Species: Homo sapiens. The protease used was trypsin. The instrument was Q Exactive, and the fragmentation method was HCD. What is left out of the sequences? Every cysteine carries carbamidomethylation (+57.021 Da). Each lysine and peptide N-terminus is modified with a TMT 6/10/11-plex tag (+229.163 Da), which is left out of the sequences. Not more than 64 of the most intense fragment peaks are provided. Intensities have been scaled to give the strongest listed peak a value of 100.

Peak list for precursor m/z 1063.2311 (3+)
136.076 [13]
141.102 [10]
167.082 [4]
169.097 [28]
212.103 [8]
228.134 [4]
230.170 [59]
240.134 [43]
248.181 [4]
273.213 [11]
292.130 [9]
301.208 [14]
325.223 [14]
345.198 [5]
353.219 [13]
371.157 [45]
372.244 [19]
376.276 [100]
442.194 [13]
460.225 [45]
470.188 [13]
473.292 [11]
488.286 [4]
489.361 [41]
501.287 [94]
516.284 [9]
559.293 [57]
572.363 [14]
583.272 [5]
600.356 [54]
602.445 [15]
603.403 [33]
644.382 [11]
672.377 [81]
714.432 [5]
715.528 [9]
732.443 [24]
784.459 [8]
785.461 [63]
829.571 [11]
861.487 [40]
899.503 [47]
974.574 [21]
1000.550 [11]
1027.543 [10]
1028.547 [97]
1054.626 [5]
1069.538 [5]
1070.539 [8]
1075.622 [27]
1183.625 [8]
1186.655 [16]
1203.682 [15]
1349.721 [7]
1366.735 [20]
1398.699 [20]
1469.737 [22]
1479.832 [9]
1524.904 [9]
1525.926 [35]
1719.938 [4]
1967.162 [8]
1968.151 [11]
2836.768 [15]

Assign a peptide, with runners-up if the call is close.
DDVILNEPSADAPAALYQTIEENIK
Conf.: near certain

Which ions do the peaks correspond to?
m/z 136.076: Imm-Y
m/z 141.102: AP-28 internal
m/z 169.097: AP internal
m/z 228.134: LN internal
m/z 230.170: whole tag
m/z 240.134: APA internal
m/z 292.130: YQ internal
m/z 345.198: b1
m/z 353.219: PAAL internal
m/z 371.157: PSAD internal
m/z 376.276: y1
m/z 442.194: PSADA internal
m/z 460.225: b2
m/z 489.361: y2
m/z 516.284: PAALY internal
m/z 559.293: b3
m/z 603.403: y3
m/z 644.382: a4
m/z 672.377: b4
m/z 714.432: y4-18
m/z 732.443: y4
m/z 785.461: b5
m/z 861.487: y5
m/z 899.503: b6
m/z 974.574: y6
m/z 1000.550: a7
m/z 1028.547: b7
m/z 1075.622: y7
m/z 1186.655: y8-17
m/z 1203.682: y8
m/z 1349.721: y9-17
m/z 1366.735: y9
m/z 1398.699: b11
m/z 1469.737: b12
m/z 1479.832: y10

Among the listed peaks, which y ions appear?
y1, y2, y3, y4, y5, y6, y7, y8, y9 and y10.

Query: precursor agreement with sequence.
Taking 1063.2307 as the calculated m/z, the error equals +0.4 ppm.